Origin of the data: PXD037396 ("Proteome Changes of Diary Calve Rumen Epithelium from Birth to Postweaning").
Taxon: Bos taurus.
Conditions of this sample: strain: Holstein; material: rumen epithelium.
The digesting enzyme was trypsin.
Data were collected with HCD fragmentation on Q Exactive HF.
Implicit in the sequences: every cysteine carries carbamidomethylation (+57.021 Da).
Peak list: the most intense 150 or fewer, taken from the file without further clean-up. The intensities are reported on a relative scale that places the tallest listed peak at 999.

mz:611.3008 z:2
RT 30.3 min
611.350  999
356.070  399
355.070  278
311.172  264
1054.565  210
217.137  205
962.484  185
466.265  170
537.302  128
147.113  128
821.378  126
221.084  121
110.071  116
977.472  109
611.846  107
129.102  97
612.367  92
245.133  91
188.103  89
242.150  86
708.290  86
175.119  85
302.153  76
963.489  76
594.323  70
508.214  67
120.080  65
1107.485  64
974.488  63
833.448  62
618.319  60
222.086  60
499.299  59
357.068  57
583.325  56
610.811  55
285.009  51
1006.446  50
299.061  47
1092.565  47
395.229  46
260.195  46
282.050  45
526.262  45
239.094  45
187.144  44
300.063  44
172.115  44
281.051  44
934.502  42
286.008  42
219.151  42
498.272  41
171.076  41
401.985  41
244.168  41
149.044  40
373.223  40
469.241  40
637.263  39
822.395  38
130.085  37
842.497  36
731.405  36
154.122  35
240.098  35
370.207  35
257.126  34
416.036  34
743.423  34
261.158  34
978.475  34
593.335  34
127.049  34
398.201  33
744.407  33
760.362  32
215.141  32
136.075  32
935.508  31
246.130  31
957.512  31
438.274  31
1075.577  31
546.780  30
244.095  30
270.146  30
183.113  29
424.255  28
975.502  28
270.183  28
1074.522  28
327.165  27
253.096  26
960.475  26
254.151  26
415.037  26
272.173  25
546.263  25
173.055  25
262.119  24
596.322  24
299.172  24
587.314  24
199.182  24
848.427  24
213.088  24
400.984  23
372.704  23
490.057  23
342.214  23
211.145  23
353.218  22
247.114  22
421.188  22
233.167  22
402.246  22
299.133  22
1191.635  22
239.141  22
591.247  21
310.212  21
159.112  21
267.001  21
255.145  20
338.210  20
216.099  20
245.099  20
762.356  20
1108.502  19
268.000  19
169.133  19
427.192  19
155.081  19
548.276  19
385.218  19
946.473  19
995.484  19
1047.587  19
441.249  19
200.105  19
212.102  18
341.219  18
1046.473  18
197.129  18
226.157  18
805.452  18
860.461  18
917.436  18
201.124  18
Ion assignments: y1 +K (147.113), y3 +GG (261.158), y4 +C (421.188), y5 +S (508.214), y6 +E (637.263), y7 +A (708.290), y8 +L (821.378), y10 +GV (977.472), b2 +ML (245.133), b3 +G (302.153), y1-H2O (129.102), y1-NH3 (130.085), a2 (217.137), y10+i (978.475)
Likeliest peptide: MLGVLAESCGGK
Conf.: 0.99
Theoretical neutral mass: 1220.5893 Da | Bond coverage: 9 of 11 | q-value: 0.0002
Probably mixed in: GDQENVHPDVMLVQPR (3+), giving b2 (173.055), y1 (175.119), y2 (272.173), y4 (499.299), y6 (743.423), y7 (842.497), y9 (1054.565), y10 (1191.635)